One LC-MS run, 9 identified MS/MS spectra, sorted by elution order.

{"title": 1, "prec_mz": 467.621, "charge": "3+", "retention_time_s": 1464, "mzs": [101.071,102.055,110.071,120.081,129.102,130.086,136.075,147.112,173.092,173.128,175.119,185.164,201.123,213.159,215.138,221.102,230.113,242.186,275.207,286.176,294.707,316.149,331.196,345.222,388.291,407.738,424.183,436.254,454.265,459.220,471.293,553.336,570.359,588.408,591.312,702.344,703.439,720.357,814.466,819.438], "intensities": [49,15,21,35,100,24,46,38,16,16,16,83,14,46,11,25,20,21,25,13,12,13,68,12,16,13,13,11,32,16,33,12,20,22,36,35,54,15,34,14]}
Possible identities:
#1 KLTQVQN[+0.9840]SLLKK, probability 99%
Monoisotopic mass: 1399.8399 Da
Bonds covered: 8 of 11
Protein: Polyamine-modulated factor 1-binding protein 1 (PMFBP1, Q8TBY8)
Position in protein: 416-427
Annotation: 101.071 imm. Q; 129.102 y1-H2O; 130.086 y1-NH3; 147.112 y1; 242.186 b2; 275.207 y2; 294.707 y5++; 316.149 N[+0.9840]SL internal; 388.291 y3; 407.738 y7-NH3++; 454.265 b4-NH3; 471.293 b4; 553.336 b5-NH3; 570.359 b5; 588.408 y5; 703.439 y6; 814.466 y7-NH3

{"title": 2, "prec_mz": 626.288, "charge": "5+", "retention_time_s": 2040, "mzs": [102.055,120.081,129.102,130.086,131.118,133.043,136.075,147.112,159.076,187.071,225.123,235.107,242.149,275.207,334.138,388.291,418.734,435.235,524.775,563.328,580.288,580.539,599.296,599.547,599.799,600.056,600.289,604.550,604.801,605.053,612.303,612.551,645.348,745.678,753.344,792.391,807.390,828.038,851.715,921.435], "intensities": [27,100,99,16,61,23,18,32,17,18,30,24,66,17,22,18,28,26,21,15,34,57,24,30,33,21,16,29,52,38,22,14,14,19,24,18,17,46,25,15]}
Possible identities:
#1 LQADFASC[+57.0215]TATHRYPPSSSEEC[+57.0215]EDIKK, probability 90%
Monoisotopic mass: 3126.4023 Da
Bonds covered: 10 of 26
Protein: Polyamine-modulated factor 1-binding protein 1 (PMFBP1, Q8TBY8)
Position in protein: 280-306
Annotation: 102.055 imm. E; 120.081 imm. F; 129.102 y1-H2O; 130.086 y1-NH3; 133.043 imm. C(cam); 136.075 imm. Y; 147.112 y1; 225.123 b2-NH3; 242.149 b2; 275.207 y2; 334.138 ADF internal; 388.291 y3; 745.678 y19+++; 753.344 y13++; 792.391 y6; 828.038 y21+++; 851.715 y22+++; 921.435 y7

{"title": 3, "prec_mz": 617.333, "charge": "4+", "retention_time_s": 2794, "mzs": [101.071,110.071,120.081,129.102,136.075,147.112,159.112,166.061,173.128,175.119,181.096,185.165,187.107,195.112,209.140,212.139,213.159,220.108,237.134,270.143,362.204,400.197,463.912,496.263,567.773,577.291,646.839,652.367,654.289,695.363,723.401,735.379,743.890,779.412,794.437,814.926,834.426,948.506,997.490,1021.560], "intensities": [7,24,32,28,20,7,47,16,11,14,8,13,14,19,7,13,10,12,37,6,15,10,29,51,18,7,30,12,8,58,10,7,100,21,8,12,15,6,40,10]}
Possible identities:
#1 SVPTVSGPLAAPPPEQEGVQRPPR, probability 90%
Monoisotopic mass: 2465.3027 Da
Bonds covered: 8 of 23
Protein: Spermatogenesis-associated protein 31E1 (SPATA31E1, Q6ZUB1)
Position in protein: 912-935
Annotation: 101.071 imm. Q; 159.112 a2; 175.119 y1; 187.107 b2; 195.112 PP internal; 463.912 y12+++; 496.263 y13+++; 646.839 y11++; 695.363 y12++; 735.379 y13-NH3++; 743.890 y13++; 779.412 y14++; 814.926 y15++; 948.506 y18++

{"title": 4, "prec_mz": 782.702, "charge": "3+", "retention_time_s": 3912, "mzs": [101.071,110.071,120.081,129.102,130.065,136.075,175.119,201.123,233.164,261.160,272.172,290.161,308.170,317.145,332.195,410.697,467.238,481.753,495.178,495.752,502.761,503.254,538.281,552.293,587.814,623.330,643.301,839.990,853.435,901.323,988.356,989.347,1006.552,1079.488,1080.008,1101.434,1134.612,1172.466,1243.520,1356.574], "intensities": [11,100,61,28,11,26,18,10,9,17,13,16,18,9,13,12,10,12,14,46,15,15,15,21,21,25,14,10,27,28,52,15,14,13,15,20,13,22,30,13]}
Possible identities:
#1 GIHGMFPLHLAALSGFSDC[+57.0215]C[+57.0215]R, probability 99%
Monoisotopic mass: 2345.0867 Da
Bonds covered: 11 of 20
Protein: Serine/threonine-protein phosphatase 6 regulatory ankyrin repeat subunit A (ANKRD28, O15084)
Position in protein: 369-389
Annotation: 110.071 imm. H; 120.081 imm. F; 175.119 y1; 201.123 LS internal; 290.161 b3-H2O; 308.170 b3; 495.178 y3; 495.752 b9++; 552.293 b10++; 587.814 b11++; 623.330 b12++; 643.301 b6; 853.435 b8; 901.323 y7; 988.356 y8; 1079.488 y19-H2O++; 1101.434 y9; 1172.466 y10; 1243.520 y11

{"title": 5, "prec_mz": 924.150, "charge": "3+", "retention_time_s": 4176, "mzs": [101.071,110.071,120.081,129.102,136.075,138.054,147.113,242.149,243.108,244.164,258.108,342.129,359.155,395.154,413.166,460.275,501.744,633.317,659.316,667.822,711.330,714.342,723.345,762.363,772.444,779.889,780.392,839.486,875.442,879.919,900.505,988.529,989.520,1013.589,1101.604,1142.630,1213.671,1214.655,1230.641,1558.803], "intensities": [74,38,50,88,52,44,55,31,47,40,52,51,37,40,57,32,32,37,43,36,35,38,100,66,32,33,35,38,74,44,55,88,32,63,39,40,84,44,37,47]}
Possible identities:
#1 QETAANLQNQINTLEILIEDDKQK selected as M+1, probability 90%
Monoisotopic mass: 2768.4192 Da
Bonds covered: 10 of 23
Protein: Leucine-rich repeat and coiled-coil domain-containing protein 1 (LRRCC1, Q9C099)
Position in protein: 711-734
Annotation: 101.071 a1; 129.102 y1-H2O; 147.113 y1; 242.149 LQ internal; 243.108 QN internal; 258.108 b2; 342.129 b3-NH3; 359.155 b3; 413.166 b4-NH3; 633.317 y5; 711.330 b7-NH3; 762.363 y6; 875.442 y7; 988.529 y8; 1101.604 y9; 1230.641 y10; 1558.803 y13

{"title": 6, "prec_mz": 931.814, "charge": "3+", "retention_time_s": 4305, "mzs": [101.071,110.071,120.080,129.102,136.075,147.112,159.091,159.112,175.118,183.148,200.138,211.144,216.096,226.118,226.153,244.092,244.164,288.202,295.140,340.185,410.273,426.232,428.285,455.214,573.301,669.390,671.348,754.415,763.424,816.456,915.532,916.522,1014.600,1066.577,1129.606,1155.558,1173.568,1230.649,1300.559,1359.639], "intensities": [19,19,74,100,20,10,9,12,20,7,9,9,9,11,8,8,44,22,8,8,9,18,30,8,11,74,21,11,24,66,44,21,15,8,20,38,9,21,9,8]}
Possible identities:
#1 SVKLPLEDGSFFNETDVVFPQSLPK, probability 90%
Monoisotopic mass: 2792.4273 Da
Bonds covered: 7 of 24
Protein: Cilia- and flagella-associated protein 43 (CFAP43, Q8NDM7)
Position in protein: 196-220
Annotation: 101.071 imm. Q; 120.080 imm. F; 129.102 y1-H2O; 147.112 y1; 159.112 a2; 183.148 LP-CO internal; 211.144 LP internal; 216.096 QS internal; 226.118 PQ internal; 226.153 y2-H2O; 244.092 NE internal; 244.164 y2; 295.140 FF internal; 340.185 PLE internal; 410.273 b4-H2O; 426.232 PQSL internal; 428.285 b4; 455.214 PLED internal; 669.390 y6; 671.348 y12-H2O++; 816.456 y7; 915.532 y8; 1014.600 y9

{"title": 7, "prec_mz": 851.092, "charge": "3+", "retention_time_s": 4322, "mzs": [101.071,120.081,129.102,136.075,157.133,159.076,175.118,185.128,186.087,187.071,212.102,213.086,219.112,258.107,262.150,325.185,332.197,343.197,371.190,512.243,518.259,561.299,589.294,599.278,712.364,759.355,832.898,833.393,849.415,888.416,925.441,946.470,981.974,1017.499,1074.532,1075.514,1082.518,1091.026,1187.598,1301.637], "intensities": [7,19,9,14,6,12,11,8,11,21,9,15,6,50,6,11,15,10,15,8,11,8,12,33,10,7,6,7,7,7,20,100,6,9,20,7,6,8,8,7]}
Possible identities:
#1 N[+0.9840]AALFALGQFSENLQPHISSYSR, probability 99%
Monoisotopic mass: 2550.2503 Da
Bonds covered: 17 of 22
Protein: Importin-4 (IPO4, Q8TEX9)
Position in protein: 412-434
Annotation: 101.071 imm. Q; 120.081 imm. F; 136.075 imm. Y; 157.133 AL-CO internal; 159.076 a2; 175.118 y1; 185.128 AL internal; 186.087 GQ internal; 187.071 b2; 219.112 FA internal; 258.107 b3; 262.150 y2; 332.197 ALF internal; 343.197 a4; 371.190 b4; 512.243 y4; 518.259 b5; 561.299 a6; 589.294 b6; 599.278 y5; 712.364 y6; 832.898 y14++; 833.393 y14++ M+1; 849.415 y7; 888.416 y15-NH3++; 925.441 y16++; 946.470 y8; 981.974 y17++; 1017.499 y18++; 1074.532 y9; 1082.518 y19-NH3++; 1091.026 y19++; 1187.598 y10; 1301.637 y11

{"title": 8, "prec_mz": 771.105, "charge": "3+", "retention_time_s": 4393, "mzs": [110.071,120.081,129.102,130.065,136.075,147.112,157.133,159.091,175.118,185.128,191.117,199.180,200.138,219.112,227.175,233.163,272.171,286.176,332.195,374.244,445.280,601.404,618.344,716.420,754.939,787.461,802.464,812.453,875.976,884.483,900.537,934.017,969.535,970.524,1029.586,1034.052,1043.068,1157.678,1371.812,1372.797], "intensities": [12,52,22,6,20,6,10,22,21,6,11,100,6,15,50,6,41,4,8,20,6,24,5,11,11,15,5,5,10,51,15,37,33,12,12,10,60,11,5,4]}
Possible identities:
#1 IIFAVGSDHTLKEIADSLILR, probability 99%
Monoisotopic mass: 2310.2947 Da
Bonds covered: 14 of 20
Protein: Cilia- and flagella-associated protein 57 (CFAP57, Q96MR6)
Position in protein: 568-588
Annotation: 110.071 imm. H; 120.081 imm. F; 157.133 IA-CO internal; 175.118 y1; 185.128 IA internal; 191.117 FA-CO internal; 199.180 a2; 219.112 FA internal; 227.175 b2; 332.195 IFA internal; 374.244 b3; 445.280 b4; 601.404 y5; 716.420 y6; 754.939 y13++; 787.461 y7; 812.453 y14++; 875.976 y16-NH3++; 884.483 y16++; 900.537 y8; 934.017 y17++; 969.535 y18++; 1029.586 y9; 1034.052 y19-H2O++; 1043.068 y19++; 1157.678 y10; 1371.812 y12

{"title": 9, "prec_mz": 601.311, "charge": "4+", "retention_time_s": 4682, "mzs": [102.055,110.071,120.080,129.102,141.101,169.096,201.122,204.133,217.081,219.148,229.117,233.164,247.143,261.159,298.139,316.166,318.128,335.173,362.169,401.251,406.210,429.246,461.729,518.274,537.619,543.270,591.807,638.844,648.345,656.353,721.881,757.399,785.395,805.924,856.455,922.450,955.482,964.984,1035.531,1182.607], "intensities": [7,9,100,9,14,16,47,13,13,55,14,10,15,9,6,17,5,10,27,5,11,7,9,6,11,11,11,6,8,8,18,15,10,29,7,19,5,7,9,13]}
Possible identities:
#1 FVDLSETPAFIFLHELHAMGK, probability 99%
Monoisotopic mass: 2401.2140 Da
Bonds covered: 16 of 20
Protein: Coiled-coil domain-containing protein 146 (CCDC146, Q8IYE0)
Position in protein: 38-58
Annotation: 102.055 imm. E; 110.071 imm. H; 120.080 imm. F; 129.102 y1-H2O; 141.101 PA-CO internal; 169.096 PA internal; 201.122 LS internal; 204.133 y2; 217.081 SE internal; 219.148 a2; 229.117 DL internal; 233.164 FI-CO internal; 247.143 b2; 261.159 FI internal; 316.166 PAF internal; 318.128 SET internal; 335.173 y3; 362.169 b3; 406.210 y4; 429.246 PAFI internal; 461.729 y8++; 518.274 y9++; 537.619 y14+++; 543.270 y5; 591.807 y10++; 648.345 y11++; 656.353 y6; 721.881 y12++; 757.399 y13++; 785.395 y7; 805.924 y14++; 856.455 y15++; 922.450 y8; 955.482 y17-H2O++; 1035.531 y9; 1182.607 y10

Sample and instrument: The sample was sourced from Homo sapiens. Peptides were generated by digestion with trypsin. Peptides were fragmented with HCD.